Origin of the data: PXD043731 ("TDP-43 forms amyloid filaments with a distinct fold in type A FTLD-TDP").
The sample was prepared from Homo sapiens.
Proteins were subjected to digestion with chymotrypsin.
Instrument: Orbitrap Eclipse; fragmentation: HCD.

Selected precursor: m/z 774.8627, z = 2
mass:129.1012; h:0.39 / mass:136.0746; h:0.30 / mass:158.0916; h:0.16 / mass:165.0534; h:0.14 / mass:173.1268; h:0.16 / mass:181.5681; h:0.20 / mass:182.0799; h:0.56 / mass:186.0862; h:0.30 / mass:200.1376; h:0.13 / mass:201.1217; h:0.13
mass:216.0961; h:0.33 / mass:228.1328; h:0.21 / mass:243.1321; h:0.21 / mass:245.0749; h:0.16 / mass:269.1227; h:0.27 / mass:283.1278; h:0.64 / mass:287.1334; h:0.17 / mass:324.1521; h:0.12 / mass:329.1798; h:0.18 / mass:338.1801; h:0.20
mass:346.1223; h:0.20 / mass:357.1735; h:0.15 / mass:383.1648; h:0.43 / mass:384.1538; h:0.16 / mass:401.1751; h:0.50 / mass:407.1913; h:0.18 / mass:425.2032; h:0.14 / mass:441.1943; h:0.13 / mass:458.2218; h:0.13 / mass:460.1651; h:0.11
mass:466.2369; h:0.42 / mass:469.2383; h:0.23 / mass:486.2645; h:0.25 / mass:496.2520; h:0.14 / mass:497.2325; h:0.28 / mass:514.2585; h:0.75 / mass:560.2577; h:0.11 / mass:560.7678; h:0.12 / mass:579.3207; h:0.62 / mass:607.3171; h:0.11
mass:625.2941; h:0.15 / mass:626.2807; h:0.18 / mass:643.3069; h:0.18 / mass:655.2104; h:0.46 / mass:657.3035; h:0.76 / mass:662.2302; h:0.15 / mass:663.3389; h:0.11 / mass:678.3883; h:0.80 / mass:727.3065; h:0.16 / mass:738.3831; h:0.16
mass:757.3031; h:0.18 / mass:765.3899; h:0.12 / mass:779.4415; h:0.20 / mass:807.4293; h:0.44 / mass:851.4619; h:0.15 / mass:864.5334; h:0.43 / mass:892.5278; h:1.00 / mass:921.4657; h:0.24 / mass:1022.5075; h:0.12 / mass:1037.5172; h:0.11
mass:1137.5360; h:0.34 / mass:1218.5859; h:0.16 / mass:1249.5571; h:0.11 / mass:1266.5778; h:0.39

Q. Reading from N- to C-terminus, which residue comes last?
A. The residue is tyrosine (Y).

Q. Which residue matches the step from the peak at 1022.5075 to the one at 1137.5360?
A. A residue mass of 115.0269, that of aspartate (D), matches the observed gap of 115.0285.

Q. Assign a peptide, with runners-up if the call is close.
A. SIHQLVENTDETY
Match confidence: 0.99

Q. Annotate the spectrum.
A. y1 (182.0799), y2 (283.1278), b2 (201.1217), b3 (338.1801), b4 (466.2369), b5 (579.3207), b6 (678.3883), b7 (807.4293), b8 (921.4657), b9 (1022.5075), b10 (1137.5360), b11 (1266.5778), b10-NH3++ (560.7678), b11-NH3 (1249.5571), a2 (173.1268), int(TDE) (346.1223), int(ENTD) (460.1651), imm Y (136.0746)

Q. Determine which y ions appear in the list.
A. y1 and y2.